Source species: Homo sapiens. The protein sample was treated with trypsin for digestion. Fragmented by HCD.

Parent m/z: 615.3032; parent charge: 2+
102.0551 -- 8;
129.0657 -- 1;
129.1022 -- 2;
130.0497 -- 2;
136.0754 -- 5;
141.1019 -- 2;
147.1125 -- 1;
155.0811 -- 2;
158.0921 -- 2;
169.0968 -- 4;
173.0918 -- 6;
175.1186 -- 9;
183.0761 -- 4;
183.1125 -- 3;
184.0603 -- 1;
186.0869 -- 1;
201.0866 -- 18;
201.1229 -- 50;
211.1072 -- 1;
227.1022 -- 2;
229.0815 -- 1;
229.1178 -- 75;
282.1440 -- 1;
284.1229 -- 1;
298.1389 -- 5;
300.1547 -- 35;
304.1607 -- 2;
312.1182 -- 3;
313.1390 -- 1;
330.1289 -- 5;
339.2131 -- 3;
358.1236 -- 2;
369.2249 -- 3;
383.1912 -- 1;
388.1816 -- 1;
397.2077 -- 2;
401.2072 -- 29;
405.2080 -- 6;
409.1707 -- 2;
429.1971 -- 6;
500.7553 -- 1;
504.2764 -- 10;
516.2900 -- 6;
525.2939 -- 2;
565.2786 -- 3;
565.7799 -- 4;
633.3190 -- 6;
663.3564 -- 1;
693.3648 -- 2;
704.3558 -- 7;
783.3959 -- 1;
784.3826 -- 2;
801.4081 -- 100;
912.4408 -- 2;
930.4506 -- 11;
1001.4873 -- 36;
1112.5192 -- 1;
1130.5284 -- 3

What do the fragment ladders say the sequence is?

The precursor's neutral mass is 1228.592 Da, given m/z 615.3032 and charge 2+.

y-ion ladder, read starting at the C-terminus, from H2O plus a proton (19.018):
y1 175.1186: +156.1008 = R
y2 304.1607: +129.0421 = E
y3 405.2080: +101.0473 = T
y4 504.2764: +99.0684 = V
y5 633.3190: +129.0426 = E
y6 704.3558: +71.0368 = A
y7 801.4081: +97.0523 = P
y8 930.4506: +129.0425 = E
y9 1001.4873: +71.0367 = A
y10 1130.5284: +129.0411 = E
Remainder from the last y ion to MH+: 99.07 = V

b series, N-terminal end first, starting from the mass of a proton (1.007):
b2 229.1178: +228.1105 = possibly D + L/I, or E + V, or M + P (order not shown)
b3 300.1547: +71.0369 = A
b4 429.1971: +129.0424 = E

Peptide match VEAEPAEVTER; calc. mass 1228.594 Da.

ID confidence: 99%
Fragment assignments: 102.0551 -> E immonium, 141.1019 -> int. PA-CO, 158.0921 -> y_1-NH3, 169.0968 -> int. PA, 173.0918 -> int. EA-CO, 175.1186 -> y_1, 183.0761 -> int. EA-H2O, 201.0866 -> int. EA, 201.1229 -> a_2, 211.1072 -> b_2-H2O, 227.1022 -> int. EP, 229.1178 -> b_2, 282.1440 -> b_3-H2O, 298.1389 -> int. AEP, 300.1547 -> b_3, 304.1607 -> y_2, 312.1182 -> int. EAE-H2O, 330.1289 -> int. EAE, 388.1816 -> y_3-NH3, 397.2077 -> int. PAEV, 401.2072 -> y_7++, 405.2080 -> y_3, 429.1971 -> b_4, 504.2764 -> y_4, 633.3190 -> y_5, 704.3558 -> y_6, 783.3959 -> y_7-H2O, 784.3826 -> y_7-NH3, 801.4081 -> y_7, 912.4408 -> y_8-H2O, 930.4506 -> y_8, 1001.4873 -> y_9, 1112.5192 -> y_10-H2O, 1130.5284 -> y_10